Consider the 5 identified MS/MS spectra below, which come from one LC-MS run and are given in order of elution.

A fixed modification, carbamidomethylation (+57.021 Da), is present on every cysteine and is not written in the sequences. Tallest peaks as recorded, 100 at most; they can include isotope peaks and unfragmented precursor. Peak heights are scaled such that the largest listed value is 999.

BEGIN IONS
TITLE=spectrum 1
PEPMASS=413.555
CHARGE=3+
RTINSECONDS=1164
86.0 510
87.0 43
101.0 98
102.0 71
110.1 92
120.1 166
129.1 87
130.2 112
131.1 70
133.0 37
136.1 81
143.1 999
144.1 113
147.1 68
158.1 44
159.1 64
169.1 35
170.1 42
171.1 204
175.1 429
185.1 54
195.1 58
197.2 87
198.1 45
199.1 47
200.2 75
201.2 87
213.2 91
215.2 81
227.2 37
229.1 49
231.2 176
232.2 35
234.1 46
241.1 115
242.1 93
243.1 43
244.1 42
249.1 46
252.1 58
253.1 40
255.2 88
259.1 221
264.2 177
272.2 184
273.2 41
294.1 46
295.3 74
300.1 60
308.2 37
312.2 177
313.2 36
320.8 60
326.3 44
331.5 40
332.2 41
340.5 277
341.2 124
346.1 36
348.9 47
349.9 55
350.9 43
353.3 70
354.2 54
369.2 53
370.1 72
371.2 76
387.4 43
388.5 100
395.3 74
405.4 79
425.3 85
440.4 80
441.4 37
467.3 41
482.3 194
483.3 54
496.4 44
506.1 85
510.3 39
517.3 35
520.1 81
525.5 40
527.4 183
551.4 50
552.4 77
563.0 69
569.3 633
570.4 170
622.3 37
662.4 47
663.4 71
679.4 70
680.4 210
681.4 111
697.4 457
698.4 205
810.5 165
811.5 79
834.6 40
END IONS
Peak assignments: y(1) at 175.1 | y(2) at 312.2 | y(3) at 425.3 | y(3)²⁺ at 213.2 | y(4) at 482.3 | y(5) at 569.3 | y(6) at 697.4 | y(7) at 810.5 | b(2) at 171.1 | b(3) at 300.1 | y(6)-NH3 at 680.4 | a(2) at 143.1 | imm(L/I) at 86.0 | imm(H) at 110.1 | y(4) iso1 at 483.3 | y(5) iso1 at 570.4 | y(6)-NH3 iso1 at 681.4 | y(6) iso1 at 698.4 | y(7) iso1 at 811.5
Best match: AVEEIQSGIHR
Certainty: firm, 99%
Taxon: Toxoplasma gondii

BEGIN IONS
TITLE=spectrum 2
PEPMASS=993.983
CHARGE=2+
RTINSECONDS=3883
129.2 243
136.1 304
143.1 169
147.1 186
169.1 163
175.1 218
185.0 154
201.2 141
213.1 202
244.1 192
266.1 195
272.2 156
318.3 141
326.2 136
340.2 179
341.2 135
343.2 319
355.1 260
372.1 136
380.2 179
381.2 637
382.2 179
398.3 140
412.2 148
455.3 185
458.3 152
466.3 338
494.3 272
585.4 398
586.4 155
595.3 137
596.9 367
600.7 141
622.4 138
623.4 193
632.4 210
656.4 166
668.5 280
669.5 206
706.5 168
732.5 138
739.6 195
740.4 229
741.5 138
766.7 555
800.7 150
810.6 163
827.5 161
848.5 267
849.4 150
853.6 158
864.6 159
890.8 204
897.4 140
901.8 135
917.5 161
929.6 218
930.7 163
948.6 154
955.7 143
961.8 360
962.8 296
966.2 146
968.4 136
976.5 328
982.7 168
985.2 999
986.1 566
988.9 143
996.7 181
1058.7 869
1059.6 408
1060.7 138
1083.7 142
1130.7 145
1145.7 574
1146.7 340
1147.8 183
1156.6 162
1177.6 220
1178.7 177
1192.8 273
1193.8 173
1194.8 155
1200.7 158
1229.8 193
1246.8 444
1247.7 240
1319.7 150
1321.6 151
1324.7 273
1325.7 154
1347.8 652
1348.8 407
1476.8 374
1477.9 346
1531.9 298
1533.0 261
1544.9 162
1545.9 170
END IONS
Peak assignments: y(1) at 175.1 | y(5) at 632.4 | y(7) at 848.5 | y(8) at 961.8 | y(9) at 1058.7 | y(10) at 1145.7 | y(11) at 1246.8 | y(12) at 1347.8 | y(13) at 1476.8 | b(4) at 398.3 | b(7) at 741.5 | b(9) at 929.6 | b(2)-NH3 at 169.1 | b(4)-H2O at 380.2 | b(4)-NH3 at 381.2 | b(5)-NH3 at 494.3 | b(6)-H2O at 622.4 | b(6)-NH3 at 623.4 | p-H2O²⁺ at 985.2 | b(4)-NH3 iso1 at 382.2 | y(7) iso1 at 849.4 | b(9) iso1 at 930.7 | y(9) iso1 at 1059.6 | y(10) iso1 at 1146.7 | y(11) iso1 at 1247.7 | y(12) iso1 at 1348.8 | y(13) iso1 at 1477.9
Best match: QGPDLETTSPLSETNLER
Certainty: firm, 99%
Taxon: Toxoplasma gondii

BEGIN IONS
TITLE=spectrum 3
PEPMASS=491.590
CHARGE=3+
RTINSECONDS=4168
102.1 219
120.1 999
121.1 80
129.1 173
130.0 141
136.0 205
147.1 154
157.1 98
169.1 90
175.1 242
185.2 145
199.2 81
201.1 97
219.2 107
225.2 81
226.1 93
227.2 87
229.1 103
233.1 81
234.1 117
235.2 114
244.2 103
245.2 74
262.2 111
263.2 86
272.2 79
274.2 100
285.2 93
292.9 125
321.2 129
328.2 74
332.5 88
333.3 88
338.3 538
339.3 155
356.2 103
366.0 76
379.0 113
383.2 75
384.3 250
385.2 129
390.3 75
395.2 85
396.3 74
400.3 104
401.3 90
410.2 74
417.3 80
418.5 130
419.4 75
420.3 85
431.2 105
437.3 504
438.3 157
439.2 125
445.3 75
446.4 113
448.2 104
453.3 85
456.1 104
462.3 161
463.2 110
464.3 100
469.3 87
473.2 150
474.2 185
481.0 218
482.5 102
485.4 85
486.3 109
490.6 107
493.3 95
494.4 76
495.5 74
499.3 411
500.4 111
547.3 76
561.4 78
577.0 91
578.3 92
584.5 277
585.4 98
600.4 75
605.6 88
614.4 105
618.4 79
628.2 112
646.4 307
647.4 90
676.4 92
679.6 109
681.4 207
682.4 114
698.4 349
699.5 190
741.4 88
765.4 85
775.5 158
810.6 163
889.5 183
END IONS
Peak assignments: y(1) at 175.1 | y(2) at 338.3 | y(3) at 437.3 | y(4) at 584.5 | y(5) at 698.4 | b(3) at 285.2 | b(4) at 384.3 | b(5) at 499.3 | b(6) at 646.4 | b(7) at 775.5 | b(8) at 889.5 | b(8)²⁺ at 445.3 | y(2)-NH3 at 321.2 | y(3)-NH3 at 420.3 | y(5)-NH3 at 681.4 | imm(F) at 120.1 | y(3) iso1 at 438.3 | b(5) iso1 at 500.4 | y(4) iso1 at 585.4 | b(6) iso1 at 647.4 | y(5)-NH3 iso1 at 682.4 | y(5) iso1 at 699.5
Best match: KGVVDFENFVYR
Certainty: firm, 99%
Taxon: Toxoplasma gondii

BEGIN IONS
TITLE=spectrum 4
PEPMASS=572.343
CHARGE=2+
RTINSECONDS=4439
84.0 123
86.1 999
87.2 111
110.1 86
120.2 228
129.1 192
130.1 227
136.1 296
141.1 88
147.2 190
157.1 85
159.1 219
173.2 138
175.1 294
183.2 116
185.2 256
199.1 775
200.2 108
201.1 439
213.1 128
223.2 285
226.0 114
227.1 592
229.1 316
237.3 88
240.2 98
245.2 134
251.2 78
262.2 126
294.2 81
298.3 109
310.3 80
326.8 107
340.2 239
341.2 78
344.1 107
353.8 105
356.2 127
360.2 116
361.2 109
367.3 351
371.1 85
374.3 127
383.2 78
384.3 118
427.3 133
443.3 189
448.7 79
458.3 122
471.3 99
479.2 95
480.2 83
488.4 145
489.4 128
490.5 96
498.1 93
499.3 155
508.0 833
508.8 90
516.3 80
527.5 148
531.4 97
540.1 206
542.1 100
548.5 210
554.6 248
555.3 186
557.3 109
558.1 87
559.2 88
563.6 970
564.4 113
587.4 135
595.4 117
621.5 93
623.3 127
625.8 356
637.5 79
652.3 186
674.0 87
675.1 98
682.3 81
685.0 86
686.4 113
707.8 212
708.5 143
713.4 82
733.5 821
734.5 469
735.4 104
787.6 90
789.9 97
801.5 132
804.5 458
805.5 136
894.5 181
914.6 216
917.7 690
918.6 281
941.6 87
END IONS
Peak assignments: y(1) at 147.2 | y(3) at 374.3 | y(6) at 733.5 | y(6)²⁺ at 367.3 | y(7) at 804.5 | y(8) at 917.7 | y(9)²⁺ at 516.3 | b(2) at 227.1 | b(3) at 340.2 | b(6)-H2O at 637.5 | a(2) at 199.1 | a(4) at 383.2 | p-H2O²⁺ at 563.6 | imm(F) at 120.2 | y(6) iso1 at 734.5 | y(7) iso1 at 805.5 | y(8) iso1 at 918.6
Best match: LLLAPFDQVK
Certainty: firm, 99%
Taxon: Toxoplasma gondii

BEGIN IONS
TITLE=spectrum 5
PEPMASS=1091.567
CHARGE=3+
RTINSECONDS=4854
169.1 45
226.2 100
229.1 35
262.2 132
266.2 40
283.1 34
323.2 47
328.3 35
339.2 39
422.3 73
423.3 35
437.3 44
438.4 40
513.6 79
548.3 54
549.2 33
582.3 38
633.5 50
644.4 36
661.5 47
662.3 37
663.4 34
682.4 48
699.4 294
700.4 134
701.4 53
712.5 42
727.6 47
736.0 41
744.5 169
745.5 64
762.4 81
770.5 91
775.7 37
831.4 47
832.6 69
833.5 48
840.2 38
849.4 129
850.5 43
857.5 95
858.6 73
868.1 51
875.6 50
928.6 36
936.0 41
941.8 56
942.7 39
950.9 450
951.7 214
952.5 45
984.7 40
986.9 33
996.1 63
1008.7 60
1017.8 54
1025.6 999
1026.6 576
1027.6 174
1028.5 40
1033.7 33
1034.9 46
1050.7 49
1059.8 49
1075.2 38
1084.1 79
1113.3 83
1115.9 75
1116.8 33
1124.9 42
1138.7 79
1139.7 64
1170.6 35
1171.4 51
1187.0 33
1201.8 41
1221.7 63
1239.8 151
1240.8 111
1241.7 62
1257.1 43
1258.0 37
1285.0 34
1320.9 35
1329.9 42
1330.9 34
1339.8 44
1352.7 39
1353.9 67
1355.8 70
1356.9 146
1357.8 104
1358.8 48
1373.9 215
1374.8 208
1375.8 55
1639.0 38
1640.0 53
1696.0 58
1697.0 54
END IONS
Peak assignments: y(2) at 262.2 | y(6) at 699.4 | y(7) at 770.5 | y(8) at 857.5 | y(10) at 1025.6 | y(11) at 1138.7 | y(12) at 1239.8 | y(13) at 1352.7 | y(19)²⁺ at 950.9 | b(6) at 712.5 | b(7) at 849.4 | b(9) at 1033.7 | b(11) at 1201.8 | b(13) at 1373.9 | b(14)²⁺ at 736.0 | b(16) at 1639.0 | b(17) at 1696.0 | b(20)²⁺ at 1017.8 | y(6)-NH3 at 682.4 | y(12)-H2O at 1221.7 | b(13)-H2O at 1355.8 | b(13)-NH3 at 1356.9 | y(6) iso1 at 700.4 | b(7) iso1 at 850.5 | y(10) iso1 at 1026.6 | y(11) iso1 at 1139.7 | y(12) iso1 at 1240.8 | b(13)-NH3 iso1 at 1357.8 | b(13) iso1 at 1374.8 | b(17) iso1 at 1697.0
Best match: QIEDLLHPSPATAPPAGPQLTLPASAPPQDSR
Certainty: firm, 99%
Taxon: Toxoplasma gondii

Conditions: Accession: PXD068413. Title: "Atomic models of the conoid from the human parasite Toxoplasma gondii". The biological material was derived from Toxoplasma gondii. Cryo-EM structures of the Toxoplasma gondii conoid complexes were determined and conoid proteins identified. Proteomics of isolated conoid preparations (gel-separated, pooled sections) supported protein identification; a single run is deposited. Protein digestion was performed with trypsin. Analysis was carried out on Orbitrap Eclipse. Fragments were measured at unit resolution, so match them within 0.5 m/z.